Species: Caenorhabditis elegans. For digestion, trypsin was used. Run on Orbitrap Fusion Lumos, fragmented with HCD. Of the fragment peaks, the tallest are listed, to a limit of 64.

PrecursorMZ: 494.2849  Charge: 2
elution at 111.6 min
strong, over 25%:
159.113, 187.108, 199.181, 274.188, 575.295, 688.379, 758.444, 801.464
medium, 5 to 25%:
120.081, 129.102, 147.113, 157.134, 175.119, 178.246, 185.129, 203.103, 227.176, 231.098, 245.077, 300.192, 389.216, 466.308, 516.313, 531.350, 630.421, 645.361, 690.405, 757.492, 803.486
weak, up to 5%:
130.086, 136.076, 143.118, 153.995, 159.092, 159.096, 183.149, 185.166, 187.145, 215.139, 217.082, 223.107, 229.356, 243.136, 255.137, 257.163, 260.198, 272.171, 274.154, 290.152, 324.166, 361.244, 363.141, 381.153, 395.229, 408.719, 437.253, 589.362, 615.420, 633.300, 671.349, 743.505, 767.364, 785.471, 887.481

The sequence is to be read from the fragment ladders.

Neutral mass 986.555 Da (precursor m/z 494.2849, 2+).

Starting from water plus a proton (19.018), the y series reads from the C-terminus:
y1 175.119: +156.101 = R
y2 274.188: +99.069 = V
y3 389.216: +115.028 = D
y4 575.295: +186.079 = W
y5 688.379: +113.084 = L/I
y6 801.464: +113.085 = L/I
What is left from the last y ion to MH+: 186.10 = perhaps W, or S + V (order unknown)

From the N-terminus, the b series, with one proton (1.007) as its origin:
b2 187.108: +186.101 = perhaps S + V (order unknown)
b3 300.192: +113.084 = L/I

Result: (186.101 Da)LLWDVR, incomplete where a mass is shown. Read L as L or I.

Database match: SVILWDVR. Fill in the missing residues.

SV accounts for the 186.101 gap (calc. 186.100).
Its calculated mass is 986.555 Da, and the precursor gives 986.555.

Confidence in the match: secure
Identified fragments: 274.188 y2; 801.464 y6; 688.379 y5; 575.295 y4; 159.113 a2; 187.108 b2; 199.181 int. IL-CO; 300.192 b3; 175.119 y1; 227.176 int. IL; 389.216 y3; 159.092 imm W; 671.349 y5-NH3; 257.163 y2-NH3